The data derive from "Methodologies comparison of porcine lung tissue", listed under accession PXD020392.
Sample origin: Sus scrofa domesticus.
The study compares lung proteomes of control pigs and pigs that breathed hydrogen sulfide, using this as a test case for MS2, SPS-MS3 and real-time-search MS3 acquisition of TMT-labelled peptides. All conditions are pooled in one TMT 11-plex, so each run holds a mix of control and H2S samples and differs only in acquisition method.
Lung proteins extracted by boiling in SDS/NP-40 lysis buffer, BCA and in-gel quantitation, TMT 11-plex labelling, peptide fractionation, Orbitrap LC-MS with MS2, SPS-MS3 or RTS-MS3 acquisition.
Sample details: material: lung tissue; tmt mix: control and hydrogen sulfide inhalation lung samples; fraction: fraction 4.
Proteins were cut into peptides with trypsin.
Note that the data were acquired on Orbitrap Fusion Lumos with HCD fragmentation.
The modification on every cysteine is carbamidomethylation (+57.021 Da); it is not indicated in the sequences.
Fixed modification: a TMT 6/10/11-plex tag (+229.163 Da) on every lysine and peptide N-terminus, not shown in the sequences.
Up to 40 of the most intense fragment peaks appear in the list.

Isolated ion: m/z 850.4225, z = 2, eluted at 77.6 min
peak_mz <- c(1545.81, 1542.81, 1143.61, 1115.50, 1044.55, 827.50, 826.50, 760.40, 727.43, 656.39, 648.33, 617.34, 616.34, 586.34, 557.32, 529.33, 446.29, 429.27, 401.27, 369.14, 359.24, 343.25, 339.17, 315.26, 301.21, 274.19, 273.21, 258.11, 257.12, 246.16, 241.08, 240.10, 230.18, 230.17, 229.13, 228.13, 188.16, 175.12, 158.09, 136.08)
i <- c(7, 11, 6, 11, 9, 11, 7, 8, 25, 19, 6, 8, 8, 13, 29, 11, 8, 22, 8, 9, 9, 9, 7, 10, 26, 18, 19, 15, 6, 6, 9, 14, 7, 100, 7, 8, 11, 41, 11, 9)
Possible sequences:
- IQDSSYEASSEVR 99%
Theoretical neutral mass: 1698.8263 Da | Error: +2.4 ppm | Share of listed intensity explained: 39% | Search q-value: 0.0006 | Observed mass: 1698.830 Da | Order taken from the database: Q2-D3, Y6-E7, A8-E11
Fragment ions:
136.08 Y immonium
158.09 y(1)-17
175.12 y(1)
230.17 intact tag
274.19 y(2)
315.26 a(1)
343.25 b(1)
586.34 b(3)
648.33 y(6)
760.40 b(5)
Another precursor seems to contribute: AQQVAVQEQEIAR [z=2] - y(2) 246.16, y(3) 359.24, b(2) 429.27, b(3) 557.32, y(5) 616.34, b(4) 656.39, b(5) 727.43, b(6) 826.50